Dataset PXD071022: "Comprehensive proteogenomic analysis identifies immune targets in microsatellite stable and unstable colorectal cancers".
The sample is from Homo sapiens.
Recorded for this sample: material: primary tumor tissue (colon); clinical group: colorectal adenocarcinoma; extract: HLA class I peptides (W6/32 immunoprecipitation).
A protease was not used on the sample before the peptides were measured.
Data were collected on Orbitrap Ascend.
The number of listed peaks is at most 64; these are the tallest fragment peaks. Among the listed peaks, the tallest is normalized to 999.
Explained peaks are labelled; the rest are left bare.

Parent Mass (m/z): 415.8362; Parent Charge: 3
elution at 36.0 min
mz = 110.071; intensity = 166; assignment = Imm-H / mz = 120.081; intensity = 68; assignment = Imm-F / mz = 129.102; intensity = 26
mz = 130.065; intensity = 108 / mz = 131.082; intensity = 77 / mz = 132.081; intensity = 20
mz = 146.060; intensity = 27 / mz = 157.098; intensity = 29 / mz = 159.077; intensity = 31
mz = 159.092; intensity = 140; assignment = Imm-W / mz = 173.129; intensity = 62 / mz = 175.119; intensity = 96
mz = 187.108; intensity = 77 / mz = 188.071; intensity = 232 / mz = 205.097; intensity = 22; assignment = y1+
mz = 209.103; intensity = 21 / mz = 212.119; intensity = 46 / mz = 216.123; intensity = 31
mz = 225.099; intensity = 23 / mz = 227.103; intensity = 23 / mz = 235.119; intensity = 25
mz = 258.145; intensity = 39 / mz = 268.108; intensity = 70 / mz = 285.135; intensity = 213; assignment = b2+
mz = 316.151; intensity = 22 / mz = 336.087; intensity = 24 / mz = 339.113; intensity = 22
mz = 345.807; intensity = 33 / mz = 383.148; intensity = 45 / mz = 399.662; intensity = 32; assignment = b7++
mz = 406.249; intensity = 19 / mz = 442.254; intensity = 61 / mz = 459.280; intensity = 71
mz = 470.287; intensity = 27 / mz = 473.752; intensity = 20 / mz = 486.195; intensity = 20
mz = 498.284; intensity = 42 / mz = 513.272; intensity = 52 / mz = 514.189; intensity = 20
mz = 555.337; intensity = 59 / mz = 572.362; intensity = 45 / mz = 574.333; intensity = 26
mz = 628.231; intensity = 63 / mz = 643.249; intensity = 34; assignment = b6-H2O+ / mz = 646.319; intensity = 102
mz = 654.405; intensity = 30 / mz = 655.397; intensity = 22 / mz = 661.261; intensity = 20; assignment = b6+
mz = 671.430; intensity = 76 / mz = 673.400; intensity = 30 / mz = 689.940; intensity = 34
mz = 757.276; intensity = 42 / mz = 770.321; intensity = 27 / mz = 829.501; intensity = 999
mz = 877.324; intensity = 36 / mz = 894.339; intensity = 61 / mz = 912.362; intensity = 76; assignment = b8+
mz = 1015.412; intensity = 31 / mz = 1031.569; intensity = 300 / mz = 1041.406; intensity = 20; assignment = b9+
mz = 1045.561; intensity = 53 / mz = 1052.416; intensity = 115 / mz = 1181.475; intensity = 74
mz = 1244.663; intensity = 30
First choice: FHSDSSHNEW (almost certain)
Mods: none
Molecular formula: C54H68N16O19
Monoisotopic mass: 1244.4847 Da
Cleavages seen: 5 of 9
Protein match: Zinc finger ZZ-type and EF-hand domain-containing protein 1 (ZZEF1, O43149)
Position in protein: 1175-1184
Taxon: Homo sapiens
Order not fixed by the main ion series: F1-H2, S3-S6